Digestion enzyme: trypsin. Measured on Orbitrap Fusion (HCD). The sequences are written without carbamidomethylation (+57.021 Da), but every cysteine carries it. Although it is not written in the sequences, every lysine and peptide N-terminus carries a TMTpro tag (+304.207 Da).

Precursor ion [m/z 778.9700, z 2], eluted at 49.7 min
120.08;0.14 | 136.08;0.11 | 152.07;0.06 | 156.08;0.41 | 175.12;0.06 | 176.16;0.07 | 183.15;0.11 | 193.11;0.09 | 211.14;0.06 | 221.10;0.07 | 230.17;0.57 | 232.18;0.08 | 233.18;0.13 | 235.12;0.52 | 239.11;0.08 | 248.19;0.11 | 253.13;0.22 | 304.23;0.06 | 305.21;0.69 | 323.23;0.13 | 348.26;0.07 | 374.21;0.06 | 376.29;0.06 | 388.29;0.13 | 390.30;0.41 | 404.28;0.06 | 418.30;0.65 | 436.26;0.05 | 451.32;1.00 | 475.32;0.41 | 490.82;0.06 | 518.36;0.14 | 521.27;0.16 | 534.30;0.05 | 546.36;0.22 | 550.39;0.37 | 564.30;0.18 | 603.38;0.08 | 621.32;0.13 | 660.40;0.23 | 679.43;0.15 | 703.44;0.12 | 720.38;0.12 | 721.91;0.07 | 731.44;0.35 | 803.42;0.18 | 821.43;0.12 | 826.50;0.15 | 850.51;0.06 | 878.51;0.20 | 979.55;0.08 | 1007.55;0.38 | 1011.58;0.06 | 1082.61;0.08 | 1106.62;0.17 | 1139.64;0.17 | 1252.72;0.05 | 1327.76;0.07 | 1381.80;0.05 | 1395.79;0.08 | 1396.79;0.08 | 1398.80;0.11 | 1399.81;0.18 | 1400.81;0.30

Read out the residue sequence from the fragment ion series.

Precursor neutral mass is 1555.925 Da (m/z 778.9700, charge state 2+).

y series, reading in from the C-terminus, initial value water plus a proton (19.018):
y1 451.32: +432.30 = K(+304.21)
y2 550.39: +99.07 = V
y3 679.43: +129.04 = E
y4 826.50: +147.07 = F
y? 1011.58: +185.08 = a gap that could be A + N, or G + Q
y? 1082.61: +71.03 = A
y? 1139.64: +57.03 = G
From the end of the y ladder to the whole peptide (MH+): 417.29 = L/I with the terminal +304.21

b ladder, read from the N-terminal end, beginning with a proton (1.007):
b1 418.30: +417.29 = L/I with the terminal +304.21
b2 475.32: +57.02 = G
b3 546.36: +71.04 = A
b4 603.38: +57.02 = G
b5 660.40: +57.02 = G
b6 731.44: +71.04 = A
b7 878.51: +147.07 = F
b8 1007.55: +129.04 = E
b9 1106.62: +99.07 = V
Gap from the last b ion to MH+ - H2O: 432.30 = K(+304.21)

The matching sequence is LGAGGAFEVK, which has a calculated mass of 1555.922 Da. Caveat: nothing in these steps tells L from I.

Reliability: 0.99
Peak identities: 120.08 F immonium, 305.21 cleaved tag, 390.30 a1, 418.30 b1, 451.32 y1, 475.32 b2, 518.36 a3, 546.36 b3, 550.39 y2, 603.38 b4, 660.40 b5, 679.43 y3, 703.44 a6, 731.44 b6, 826.50 y4, 850.51 a7, 878.51 b7, 979.55 a8, 1007.55 b8, 1011.58 y7, 1082.61 y8, 1106.62 b9, 1139.64 y9